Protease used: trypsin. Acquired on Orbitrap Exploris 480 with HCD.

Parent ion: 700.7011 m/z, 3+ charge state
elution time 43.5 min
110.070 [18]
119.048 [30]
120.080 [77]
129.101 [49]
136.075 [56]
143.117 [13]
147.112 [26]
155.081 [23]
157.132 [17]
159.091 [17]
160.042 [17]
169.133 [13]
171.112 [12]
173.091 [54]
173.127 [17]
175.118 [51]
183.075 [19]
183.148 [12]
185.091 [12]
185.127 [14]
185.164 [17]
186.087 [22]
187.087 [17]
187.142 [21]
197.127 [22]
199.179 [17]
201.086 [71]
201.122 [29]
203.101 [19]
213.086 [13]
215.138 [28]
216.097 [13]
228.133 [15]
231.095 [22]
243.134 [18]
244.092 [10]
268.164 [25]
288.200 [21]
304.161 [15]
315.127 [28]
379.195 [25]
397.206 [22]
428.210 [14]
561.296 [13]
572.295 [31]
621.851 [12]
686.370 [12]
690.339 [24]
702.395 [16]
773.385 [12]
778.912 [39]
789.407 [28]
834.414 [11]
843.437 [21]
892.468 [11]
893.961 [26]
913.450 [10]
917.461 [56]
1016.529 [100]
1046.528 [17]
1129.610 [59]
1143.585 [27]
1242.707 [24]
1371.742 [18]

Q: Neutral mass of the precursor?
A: 2099.081 Da, i.e. (m/z − 1.00728) × 3.

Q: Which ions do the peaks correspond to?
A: 175.118: y1 +R; 304.161: y2 +E; 561.296: y4 +KE; 690.339: y5 +E; 789.407: y6 +V; 917.461: y7 +Q; 1016.529: y8 +V; 1129.610: y9 +I; 1242.707: y10 +L; 621.851: y10++; 1371.742: y11 +E; 686.370: y11++; 778.912: y13++ +GQ; 843.437: y14++ +E; 893.961: y15++ +T; 201.086: b2 +EA; 183.075: b2-H2O; 397.206: b4-H2O; 173.091: a2; 157.132: internal-AI-CO; 185.127: internal-AI; 186.087: internal-GQ; 187.142: internal-IT-CO; 197.127: internal-IT-H2O; 203.101: internal-TE-CO; 213.086: internal-TE-H2O; 215.138: internal-IT; 228.133: internal-VQ; 231.095: internal-TE; 243.134: internal-EL; 315.127: internal-EGQ; 428.210: internal-GQEL

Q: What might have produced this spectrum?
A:
1. EAITEGQELIVQVEKEER (confidence 0.99)

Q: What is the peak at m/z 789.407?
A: Peak at m/z 789.407, assigned y6: the last 6 residues (VEKEER), charge 1+.

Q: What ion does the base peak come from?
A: Identity of m/z 1016.529: y8 - the last 8 residues (VQVEKEER), charge 1+.

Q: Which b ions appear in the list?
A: b2.